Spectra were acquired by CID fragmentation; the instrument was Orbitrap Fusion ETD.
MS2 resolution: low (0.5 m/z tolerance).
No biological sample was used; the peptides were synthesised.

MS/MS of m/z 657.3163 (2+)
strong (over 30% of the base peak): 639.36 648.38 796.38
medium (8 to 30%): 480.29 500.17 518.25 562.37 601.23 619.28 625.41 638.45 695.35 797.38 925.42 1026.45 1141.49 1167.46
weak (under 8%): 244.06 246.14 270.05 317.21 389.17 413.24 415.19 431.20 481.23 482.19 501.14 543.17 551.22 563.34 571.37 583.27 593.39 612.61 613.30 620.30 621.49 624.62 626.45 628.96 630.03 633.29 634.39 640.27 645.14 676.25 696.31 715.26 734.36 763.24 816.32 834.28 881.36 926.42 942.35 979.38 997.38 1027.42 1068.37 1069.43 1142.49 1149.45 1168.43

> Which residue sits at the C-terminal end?
That is lysine (K).

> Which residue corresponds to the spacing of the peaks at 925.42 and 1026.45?
The difference is 101.03, which corresponds to threonine (T), residue mass 101.05.

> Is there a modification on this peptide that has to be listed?
Modifications to report: none.

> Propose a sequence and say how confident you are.
ATDTETGSAYAVK (99%)

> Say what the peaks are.
648.38 prec-H2O++, 796.38 y(8), 695.35 y(7), 925.42 y(9), 518.25 b(5), 562.37 y(11)-H2O++, 500.17 b(5)-H2O, 1167.46 b(12), 638.45 y(6), 1141.49 y(11), 797.38 y(8) iso1, 619.28 b(6), 480.29 y(4), 601.23 b(6)-H2O, 1026.45 y(10), 389.17 b(4), 551.22 y(5), 317.21 y(3), 997.38 b(10), 696.31 y(7) iso1, 571.37 y(11)++, 1149.45 b(12)-H2O, 1168.43 b(12) iso1, 834.28 b(9), 1068.37 b(11), 926.42 y(9) iso1, 979.38 b(10)-H2O, 1069.43 b(11) iso1, 816.32 b(9)-H2O, 1142.49 y(11) iso1, 270.05 b(3)-H2O, 1027.42 y(10) iso1, 246.14 y(2), 763.24 b(8), 481.23 y(4) iso1, 676.25 b(7)